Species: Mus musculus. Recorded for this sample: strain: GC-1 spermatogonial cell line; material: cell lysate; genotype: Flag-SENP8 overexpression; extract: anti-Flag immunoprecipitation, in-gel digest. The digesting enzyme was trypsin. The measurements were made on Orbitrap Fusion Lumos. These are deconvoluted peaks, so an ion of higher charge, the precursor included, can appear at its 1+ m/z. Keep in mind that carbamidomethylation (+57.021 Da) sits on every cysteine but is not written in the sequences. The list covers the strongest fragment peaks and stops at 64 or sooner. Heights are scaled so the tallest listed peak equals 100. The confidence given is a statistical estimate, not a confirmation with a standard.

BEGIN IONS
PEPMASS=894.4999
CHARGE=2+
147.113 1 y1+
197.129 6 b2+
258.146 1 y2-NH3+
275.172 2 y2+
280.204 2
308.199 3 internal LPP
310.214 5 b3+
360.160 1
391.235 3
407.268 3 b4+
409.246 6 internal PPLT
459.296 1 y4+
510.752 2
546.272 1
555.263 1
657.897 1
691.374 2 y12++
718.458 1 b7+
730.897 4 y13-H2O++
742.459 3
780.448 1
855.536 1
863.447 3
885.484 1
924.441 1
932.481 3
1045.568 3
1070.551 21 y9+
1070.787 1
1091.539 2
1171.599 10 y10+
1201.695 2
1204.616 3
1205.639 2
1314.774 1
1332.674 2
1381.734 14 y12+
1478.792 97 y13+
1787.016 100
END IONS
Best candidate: [Delta:H(2)C(2)]-LGLPPLTPEQQEALQK (fairly confident)
Modifications: an acetaldehyde adduct on the N-terminus | Calculated monoisotopic mass: 1786.9829 Da | Share of listed intensity explained: 55%